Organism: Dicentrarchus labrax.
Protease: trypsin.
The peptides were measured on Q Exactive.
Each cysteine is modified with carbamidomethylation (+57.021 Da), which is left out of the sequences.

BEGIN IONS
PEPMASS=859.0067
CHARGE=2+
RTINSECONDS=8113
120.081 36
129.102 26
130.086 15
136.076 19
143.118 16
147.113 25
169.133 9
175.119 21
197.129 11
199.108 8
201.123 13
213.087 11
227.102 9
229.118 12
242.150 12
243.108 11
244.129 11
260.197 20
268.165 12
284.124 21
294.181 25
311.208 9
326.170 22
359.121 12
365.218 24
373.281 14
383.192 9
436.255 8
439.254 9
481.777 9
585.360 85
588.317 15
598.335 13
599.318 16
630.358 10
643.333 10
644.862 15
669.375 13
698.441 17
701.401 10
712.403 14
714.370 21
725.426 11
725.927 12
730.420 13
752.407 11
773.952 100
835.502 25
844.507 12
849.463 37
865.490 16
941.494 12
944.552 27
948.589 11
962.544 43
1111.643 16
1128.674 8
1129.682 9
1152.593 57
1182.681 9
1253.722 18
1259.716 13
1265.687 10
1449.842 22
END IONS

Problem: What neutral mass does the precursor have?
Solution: Using (m/z − 1.00728) × 2, the mass is 1715.999 Da.

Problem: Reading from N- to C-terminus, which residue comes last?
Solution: The residue is lysine (K).

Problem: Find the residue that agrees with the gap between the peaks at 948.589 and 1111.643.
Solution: The two peaks differ by 163.054; this matches tyrosine (Y), residue mass 163.063.

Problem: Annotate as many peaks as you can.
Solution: 147.113 [y1 +K] | 260.197 [y2 +I] | 373.281 [y3 +I] | 585.360 [y5 +PD] | 698.441 [y6 +I] | 835.502 [y7 +H] | 948.589 [y8 +L] | 1111.643 [y9 +Y] | 1182.681 [y10 +A] | 1253.722 [y11 +A] | 1449.842 [y13 +PV] | 725.426 [y13++] | 773.952 [y14++ +P] | 268.165 [b3 +GLP] | 365.218 [b4 +P] | 129.102 [y1-H2O] | 130.086 [y1-NH3] | 143.118 [a2] | 242.150 [int VAA] | 294.181 [int PPV] | 326.170 [int IPD] | 436.255 [int PPVAA] | 439.254 [int IPDI] | 599.318 [int PPVAAY] | 136.076 [immonium Y] | 725.927 [y13++ isotope]

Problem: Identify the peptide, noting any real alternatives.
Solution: GLPPVAAYLHIPDIIK
Estimated confidence: 0.99

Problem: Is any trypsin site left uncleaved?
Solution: It has none.